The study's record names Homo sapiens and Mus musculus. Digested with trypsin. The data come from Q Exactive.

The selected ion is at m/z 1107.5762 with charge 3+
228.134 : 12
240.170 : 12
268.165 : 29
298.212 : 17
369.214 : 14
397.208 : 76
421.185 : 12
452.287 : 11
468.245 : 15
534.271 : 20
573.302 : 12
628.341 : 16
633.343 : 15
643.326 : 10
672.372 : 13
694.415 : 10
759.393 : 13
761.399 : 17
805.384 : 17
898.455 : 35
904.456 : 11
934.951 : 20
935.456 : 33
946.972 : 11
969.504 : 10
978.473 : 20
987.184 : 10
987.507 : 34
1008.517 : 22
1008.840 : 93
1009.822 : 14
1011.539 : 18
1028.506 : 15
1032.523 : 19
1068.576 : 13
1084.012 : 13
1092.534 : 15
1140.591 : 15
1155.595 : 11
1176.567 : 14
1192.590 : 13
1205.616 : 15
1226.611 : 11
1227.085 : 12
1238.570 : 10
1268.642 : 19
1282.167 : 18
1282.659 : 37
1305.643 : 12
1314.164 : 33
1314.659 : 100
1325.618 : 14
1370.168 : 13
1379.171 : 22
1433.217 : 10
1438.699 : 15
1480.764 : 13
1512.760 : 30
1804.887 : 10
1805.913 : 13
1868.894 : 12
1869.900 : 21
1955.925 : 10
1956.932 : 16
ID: ILAPGIEPFSLQVSPQEM(ox)VQEIHQVLMDR
P(correct): 0.90
Modified residues: oxidation on M18
Formula: C147H238N38O45S2
Mass error: +3.7 ppm
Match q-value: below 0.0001
Interpreted peaks:
internal-PGI	268.165
b3	298.212
internal-PGIE	397.208
y3	421.185
b5	452.287
y4	534.271
internal-PFSLQ	573.302
y5	633.343
internal-PFSLQV	672.372
b7	694.415
y6	761.399
y7	898.455
y15++	934.951
y15++ isotope	935.456
y16++	978.473
y8	1011.539
y9	1140.591
y10	1268.642
y22-NH3++	1305.643
y22++	1314.164
y22++ isotope	1314.659
y23-NH3++	1370.168
y15	1868.894
y15 isotope	1869.900
y16	1955.925
y16 isotope	1956.932